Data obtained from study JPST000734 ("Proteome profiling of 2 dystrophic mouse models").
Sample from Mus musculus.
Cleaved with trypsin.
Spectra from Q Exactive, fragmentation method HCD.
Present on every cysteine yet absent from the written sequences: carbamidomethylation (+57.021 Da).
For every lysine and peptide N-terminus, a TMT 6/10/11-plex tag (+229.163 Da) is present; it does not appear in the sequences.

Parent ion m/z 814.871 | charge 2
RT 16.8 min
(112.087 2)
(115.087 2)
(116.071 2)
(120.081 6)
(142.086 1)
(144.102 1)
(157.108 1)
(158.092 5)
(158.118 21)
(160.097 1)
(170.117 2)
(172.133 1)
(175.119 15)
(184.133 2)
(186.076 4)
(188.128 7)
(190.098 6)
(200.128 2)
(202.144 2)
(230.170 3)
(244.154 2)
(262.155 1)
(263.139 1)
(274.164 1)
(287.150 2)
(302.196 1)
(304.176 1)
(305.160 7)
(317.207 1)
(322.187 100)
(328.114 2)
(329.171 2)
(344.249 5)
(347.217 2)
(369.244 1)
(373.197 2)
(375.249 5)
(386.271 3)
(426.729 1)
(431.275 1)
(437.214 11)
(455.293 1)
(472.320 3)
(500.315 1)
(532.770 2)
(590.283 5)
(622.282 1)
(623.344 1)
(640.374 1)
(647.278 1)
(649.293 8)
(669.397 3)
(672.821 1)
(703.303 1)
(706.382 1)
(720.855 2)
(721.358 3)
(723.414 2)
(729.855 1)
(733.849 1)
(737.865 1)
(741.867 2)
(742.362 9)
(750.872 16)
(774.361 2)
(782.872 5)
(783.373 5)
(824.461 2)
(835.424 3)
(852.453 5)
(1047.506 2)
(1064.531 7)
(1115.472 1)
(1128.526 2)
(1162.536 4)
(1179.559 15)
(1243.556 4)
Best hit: RNGM[Oxidation]M[Oxidation]EPDDFR
Reliability: 99%
Mods: oxidation on M4 and oxidation on M5
Formula: C63[13C]4H106N19[15N]O23S2
Theoretical neutral mass: 1627.7286 Da
Bond coverage: 6 of 10
Protein: Alpha-actinin-3 (Actn3, O88990)
Position in protein: 775-785
Precursor neutral mass: 1627.727 Da
Identified fragments: 112.087 = immonium R-NH3, 120.081 = immonium F, 157.108 = y1-H2O, 158.092 = y1-NH3, 175.119 = y1, 230.170 = intact tag, 304.176 = y2-H2O, 305.160 = y2-NH3, 322.187 = y2, 328.114 = internal PDD, 386.271 = b1, 437.214 = y3, 472.320 = a2, 500.315 = b2, 640.374 = b4-CH4SO, 649.293 = y5, 782.872 = prec-CH4SO^2+, 783.373 = prec-CH4SO^2+ M+1, 1128.526 = b8-CH4SO, 1243.556 = b9-CH4SO